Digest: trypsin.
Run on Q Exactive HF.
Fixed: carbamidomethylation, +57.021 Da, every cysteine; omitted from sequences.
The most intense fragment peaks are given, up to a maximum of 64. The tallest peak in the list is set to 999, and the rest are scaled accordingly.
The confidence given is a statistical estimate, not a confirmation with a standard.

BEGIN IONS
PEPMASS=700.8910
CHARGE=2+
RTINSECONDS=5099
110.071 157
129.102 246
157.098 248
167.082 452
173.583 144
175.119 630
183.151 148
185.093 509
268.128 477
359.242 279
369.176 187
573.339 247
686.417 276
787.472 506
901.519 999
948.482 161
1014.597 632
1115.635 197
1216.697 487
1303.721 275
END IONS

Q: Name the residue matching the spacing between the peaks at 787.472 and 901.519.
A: Difference 114.047, in line with asparagine (N) (residue mass 114.043).

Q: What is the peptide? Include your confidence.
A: PSTTLNTIVDALR
Confidence: very strong, 99%

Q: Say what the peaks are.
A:
157.098	a2
167.082	b2-18
175.119	y1
185.093	b2
268.128	b3-18
359.242	y3
369.176	b4-18
573.339	y5
686.417	y6
787.472	y7
901.519	y8
1014.597	y9
1115.635	y10
1216.697	y11
1303.721	y12

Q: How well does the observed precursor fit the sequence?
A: Taking 700.8908 as the calculated m/z, the error equals +0.3 ppm.

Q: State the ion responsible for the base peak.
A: The identity of the m/z 901.519 peak is y8: the last 8 residues (NTIVDALR), charge 1+.